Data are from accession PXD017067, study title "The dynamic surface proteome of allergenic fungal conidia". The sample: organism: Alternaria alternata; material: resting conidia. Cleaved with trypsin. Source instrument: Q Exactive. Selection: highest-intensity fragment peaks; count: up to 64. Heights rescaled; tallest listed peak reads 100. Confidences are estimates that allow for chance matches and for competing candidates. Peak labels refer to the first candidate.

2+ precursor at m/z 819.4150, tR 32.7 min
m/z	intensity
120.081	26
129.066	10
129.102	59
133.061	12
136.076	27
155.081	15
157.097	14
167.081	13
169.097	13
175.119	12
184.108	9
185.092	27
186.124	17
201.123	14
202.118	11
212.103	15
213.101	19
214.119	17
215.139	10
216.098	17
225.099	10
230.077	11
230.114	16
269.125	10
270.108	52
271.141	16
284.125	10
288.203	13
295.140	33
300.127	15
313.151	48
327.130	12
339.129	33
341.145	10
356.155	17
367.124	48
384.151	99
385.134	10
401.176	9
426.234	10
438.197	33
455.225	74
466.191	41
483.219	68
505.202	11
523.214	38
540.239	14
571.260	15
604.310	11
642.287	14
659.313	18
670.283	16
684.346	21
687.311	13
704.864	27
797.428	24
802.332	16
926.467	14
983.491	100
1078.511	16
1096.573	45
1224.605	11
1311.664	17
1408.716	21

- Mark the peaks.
  983.491 (y9) | 455.225 (y8-17^2) | 313.151 (internal-PSQ) | 1096.573 (y10) | 295.140 (internal-PSQ-18) | 704.864 (y13^2) | 797.428 (y7) | 1408.716 (y13) | 684.346 (y6) | 213.101 (y2) | 1311.664 (y12) | 230.114 (b3) | 571.260 (y5) | 300.127 (y3) | 212.103 (b3-18) | 926.467 (y8) | 202.118 (a3) | 604.310 (y11-17^2) | 426.234 (internal-PSQI) | 129.066 (b2)

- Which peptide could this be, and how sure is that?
  #1 GATPSQIGEILRDSHG [0.99]

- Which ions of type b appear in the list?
  b2 and b3.

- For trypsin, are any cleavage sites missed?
  1 altogether: after R12.